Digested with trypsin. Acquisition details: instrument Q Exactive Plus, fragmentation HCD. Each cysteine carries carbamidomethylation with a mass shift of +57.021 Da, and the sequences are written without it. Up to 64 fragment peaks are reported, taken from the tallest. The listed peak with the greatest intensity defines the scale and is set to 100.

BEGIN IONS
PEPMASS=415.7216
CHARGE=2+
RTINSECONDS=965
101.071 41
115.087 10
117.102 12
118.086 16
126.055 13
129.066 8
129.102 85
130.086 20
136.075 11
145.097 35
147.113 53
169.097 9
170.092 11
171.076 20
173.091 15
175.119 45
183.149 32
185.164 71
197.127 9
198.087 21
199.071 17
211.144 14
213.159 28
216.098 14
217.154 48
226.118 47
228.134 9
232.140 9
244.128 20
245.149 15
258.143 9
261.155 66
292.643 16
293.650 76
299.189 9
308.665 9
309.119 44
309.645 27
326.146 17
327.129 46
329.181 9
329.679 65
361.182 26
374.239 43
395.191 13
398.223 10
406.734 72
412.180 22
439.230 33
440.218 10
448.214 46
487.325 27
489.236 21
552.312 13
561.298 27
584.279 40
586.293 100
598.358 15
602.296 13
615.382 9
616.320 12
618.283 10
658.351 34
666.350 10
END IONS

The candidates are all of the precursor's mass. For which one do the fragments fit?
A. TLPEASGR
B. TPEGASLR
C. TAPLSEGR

Option C. Matches (b and y ions) = 2 for A, 1 for B and 8 for C.

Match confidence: almost certain, 99%
Peak annotations: 145.097 is a2, 173.091 is b2, 175.119 is y1, 216.098 is y4-NH3++, 232.140 is y2, 329.679 is y6++, 361.182 is y3, 448.214 is y4, 561.298 is y5, 658.351 is y6